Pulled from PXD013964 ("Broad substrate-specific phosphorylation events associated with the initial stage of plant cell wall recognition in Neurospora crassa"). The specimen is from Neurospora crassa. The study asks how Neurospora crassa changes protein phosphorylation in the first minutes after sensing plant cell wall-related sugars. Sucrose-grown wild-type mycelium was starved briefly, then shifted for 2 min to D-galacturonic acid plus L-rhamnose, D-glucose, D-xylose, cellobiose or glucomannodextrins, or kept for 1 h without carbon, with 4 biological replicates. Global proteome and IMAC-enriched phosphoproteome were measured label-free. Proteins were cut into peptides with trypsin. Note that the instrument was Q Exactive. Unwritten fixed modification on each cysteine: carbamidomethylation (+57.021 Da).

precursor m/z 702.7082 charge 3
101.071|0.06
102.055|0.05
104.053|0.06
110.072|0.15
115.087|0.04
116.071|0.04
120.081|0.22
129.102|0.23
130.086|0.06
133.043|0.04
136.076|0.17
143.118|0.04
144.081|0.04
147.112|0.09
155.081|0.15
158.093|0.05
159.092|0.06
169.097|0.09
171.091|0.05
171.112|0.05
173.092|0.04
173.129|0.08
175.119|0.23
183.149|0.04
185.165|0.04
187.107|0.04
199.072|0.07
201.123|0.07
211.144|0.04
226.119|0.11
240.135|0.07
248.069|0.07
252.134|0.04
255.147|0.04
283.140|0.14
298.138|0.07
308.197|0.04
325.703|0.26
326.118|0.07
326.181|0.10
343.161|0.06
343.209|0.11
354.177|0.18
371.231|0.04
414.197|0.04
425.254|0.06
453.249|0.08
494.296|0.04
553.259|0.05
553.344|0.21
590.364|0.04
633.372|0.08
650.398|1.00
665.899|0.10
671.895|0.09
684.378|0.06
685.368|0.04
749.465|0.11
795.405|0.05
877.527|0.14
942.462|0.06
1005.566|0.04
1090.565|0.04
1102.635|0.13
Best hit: ESVATTSSAGLPGAGAVPPLPAR 0.90
Modified residues: none
Matched intensity: 59%
Cleavages seen: 7 of 22
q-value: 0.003
Species: Neurospora crassa
Measured neutral mass: 2105.103 Da
Matched peaks:
102.055	a1
143.118	int(VA-CO)
155.081	int(PG)
158.093	y1-NH3
169.097	int(PA)
171.112	int(VA)
173.092	int(AT)
175.119	y1
183.149	int(LP-CO)
187.107	int(SV)
199.072	b2-H2O
211.144	int(LP)
226.119	int(PGA)
283.140	int(PGAG)
298.138	b3-H2O
308.197	int(PPL)
325.703	y6 2+
326.181	y3-NH3
343.209	y3
354.177	int(PGAGA)
453.249	int(PGAGAV)
553.344	y5
633.372	y6-NH3
650.398	y6
749.465	y7
877.527	y9
1102.635	y12